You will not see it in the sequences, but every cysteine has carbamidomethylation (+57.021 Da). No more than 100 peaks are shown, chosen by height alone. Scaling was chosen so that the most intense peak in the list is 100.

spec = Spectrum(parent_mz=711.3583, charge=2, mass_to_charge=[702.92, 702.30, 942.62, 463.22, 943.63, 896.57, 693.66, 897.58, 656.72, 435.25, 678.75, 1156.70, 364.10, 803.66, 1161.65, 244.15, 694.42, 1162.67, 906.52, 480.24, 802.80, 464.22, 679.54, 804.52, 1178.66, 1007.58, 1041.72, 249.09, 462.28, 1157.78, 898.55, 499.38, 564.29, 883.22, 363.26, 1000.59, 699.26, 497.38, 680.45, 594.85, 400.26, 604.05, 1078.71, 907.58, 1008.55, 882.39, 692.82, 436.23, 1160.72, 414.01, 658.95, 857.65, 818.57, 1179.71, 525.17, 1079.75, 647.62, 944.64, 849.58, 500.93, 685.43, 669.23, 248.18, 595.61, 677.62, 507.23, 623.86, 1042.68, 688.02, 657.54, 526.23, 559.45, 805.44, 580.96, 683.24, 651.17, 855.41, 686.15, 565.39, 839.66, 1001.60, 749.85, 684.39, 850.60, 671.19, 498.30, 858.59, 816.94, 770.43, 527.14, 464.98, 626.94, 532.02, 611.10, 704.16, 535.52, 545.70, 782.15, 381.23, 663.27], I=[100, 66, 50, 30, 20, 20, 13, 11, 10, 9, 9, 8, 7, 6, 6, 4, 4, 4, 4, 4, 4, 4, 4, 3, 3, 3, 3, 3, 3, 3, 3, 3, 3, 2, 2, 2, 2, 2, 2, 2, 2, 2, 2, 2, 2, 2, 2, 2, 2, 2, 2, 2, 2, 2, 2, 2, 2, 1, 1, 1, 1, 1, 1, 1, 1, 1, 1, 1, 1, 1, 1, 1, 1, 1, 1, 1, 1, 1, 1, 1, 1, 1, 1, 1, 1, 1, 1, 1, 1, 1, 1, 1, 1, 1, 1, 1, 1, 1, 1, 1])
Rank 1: QHDVPCSVVGVPK
Reliability: 99%
Modified residues: only the fixed ones | Molecular formula: C61H100N18O19S | Error: -7.9 ppm | Intensity explained: 45% | Bond coverage: 5 of 12 | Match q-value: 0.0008
Peak identities: y2 244.15, y5 499.38, y9 942.62, y10 1041.72, y11 1156.70, b4 480.24, b11 1178.66, b2-NH3 249.09, b3-H2O 363.26, b3-NH3 364.10, b4-H2O 462.28, b4-NH3 463.22, b8-NH3 906.52, b11-NH3 1161.65, prec-H2O^2 702.30, b4-NH3 isotope 464.22, b8-NH3 isotope 907.58, y9 isotope 943.63, y10 isotope 1042.68, y11 isotope 1157.78, b11-NH3 isotope 1162.67, b11 isotope 1179.71

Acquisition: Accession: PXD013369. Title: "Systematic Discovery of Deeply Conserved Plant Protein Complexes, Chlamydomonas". Material from Chlamydomonas reinhardtii was analysed. The sample: run type: fraction series; strain: UTEX 2337 (cell wall-less); material: whole cells; extract: nuclear extract (CelLytic PN kit); method: size exclusion fractionation (BioSep-SEC-s4000), Orbitrap Fusion; fraction: 34. Peptides were produced with trypsin as the protease. Fragments were measured at unit resolution, so match them within 0.5 m/z.